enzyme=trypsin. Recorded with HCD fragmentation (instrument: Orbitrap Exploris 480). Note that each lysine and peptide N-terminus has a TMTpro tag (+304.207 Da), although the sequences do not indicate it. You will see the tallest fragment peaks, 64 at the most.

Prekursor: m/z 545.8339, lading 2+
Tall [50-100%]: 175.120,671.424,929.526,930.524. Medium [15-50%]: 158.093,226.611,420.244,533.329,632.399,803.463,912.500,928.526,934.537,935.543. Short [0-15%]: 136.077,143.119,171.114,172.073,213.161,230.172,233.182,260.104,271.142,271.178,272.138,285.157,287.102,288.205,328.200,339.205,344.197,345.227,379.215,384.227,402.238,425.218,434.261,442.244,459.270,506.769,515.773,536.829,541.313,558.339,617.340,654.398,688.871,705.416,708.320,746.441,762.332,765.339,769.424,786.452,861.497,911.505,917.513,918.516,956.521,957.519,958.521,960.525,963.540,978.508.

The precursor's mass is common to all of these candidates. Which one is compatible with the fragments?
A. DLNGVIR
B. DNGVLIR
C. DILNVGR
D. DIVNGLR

Candidate D: DIVNGLR. Matching b and y ions: 7 for A, 5 for B, 5 for C and 11 for D.

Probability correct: 99%
Annotation: y1-NH3 at 158.093, y1 at 175.120, int(VNG) at 271.142, y2-NH3 at 271.178, int(NGL) at 285.157, y2 at 288.205, y3-NH3 at 328.200, y3 at 345.227, int(IVNG) at 384.227, b1 at 420.244, y4-NH3 at 442.244, y4 at 459.270, b2 at 533.329, p-H2O(2+) at 536.829, y5-NH3 at 541.313, y5 at 558.339, b3 at 632.399, y6-NH3 at 654.398, y6 at 671.424, b4 at 746.441, b5 at 803.463